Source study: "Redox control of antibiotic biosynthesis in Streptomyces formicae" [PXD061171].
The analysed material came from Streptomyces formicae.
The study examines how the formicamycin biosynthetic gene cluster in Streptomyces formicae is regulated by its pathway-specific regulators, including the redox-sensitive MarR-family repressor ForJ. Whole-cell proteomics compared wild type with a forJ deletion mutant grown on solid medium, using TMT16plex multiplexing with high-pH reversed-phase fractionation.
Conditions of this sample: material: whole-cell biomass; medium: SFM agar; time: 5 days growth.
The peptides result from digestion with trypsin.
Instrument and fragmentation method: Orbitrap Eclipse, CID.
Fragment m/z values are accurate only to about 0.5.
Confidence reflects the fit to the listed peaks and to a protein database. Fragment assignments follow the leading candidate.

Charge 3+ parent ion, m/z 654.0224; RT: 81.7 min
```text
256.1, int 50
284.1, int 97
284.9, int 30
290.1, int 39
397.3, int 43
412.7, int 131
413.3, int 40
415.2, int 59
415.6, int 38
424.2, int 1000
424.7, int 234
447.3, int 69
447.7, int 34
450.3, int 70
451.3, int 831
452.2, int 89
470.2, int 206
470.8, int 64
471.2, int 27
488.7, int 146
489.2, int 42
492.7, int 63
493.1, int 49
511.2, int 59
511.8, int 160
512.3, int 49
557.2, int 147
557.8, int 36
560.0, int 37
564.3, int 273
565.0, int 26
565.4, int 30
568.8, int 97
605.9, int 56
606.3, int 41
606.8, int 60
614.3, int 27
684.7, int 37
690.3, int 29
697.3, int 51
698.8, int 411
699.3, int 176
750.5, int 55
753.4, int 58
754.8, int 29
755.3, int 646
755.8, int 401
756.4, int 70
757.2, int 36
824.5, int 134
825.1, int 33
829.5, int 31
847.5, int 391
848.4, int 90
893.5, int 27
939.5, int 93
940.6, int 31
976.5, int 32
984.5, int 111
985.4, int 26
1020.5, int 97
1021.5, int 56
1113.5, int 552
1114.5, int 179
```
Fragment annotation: y1 +K[TMTpro] at 451.3, y2 +L at 564.3, y3 +W at 750.5, y4 +P at 847.5, y4 2+ at 424.2, y5 +E at 976.5, y5 2+ at 488.7, y6 2+ +C[Carbamidomethyl] at 568.8, b4 at 753.4, b5 +A at 824.5, b5 2+ at 412.7, b6 +C[Carbamidomethyl] at 984.5, b6 2+ at 492.7, b7 +E at 1113.5, b7 2+ at 557.2, b8 2+ +P at 605.9, b9 2+ +W at 698.8, b10 2+ +L at 755.3, y4-H2O at 829.5, y1 13C at 452.2, y4 13C at 848.4, b6 13C at 985.4, b7 13C at 1114.5
Possible sequences: {"[TMTpro]-TFAEAC[Carbamidomethyl]EPWLK[TMTpro]": "98%"}
PTMs: a TMTpro tag on the N-terminus, carbamidomethylation on C6 and a TMTpro tag on K11
Monoisotopic mass: 1959.0421 Da
Matched intensity: 66%
Bond coverage: 7 of 10
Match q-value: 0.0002
Protein: Glutamate--tRNA ligase (gltX, A0A291QH24)
Residues: 340-350
Organism: Streptomyces formicae
Stretches of unproven order: T1-E4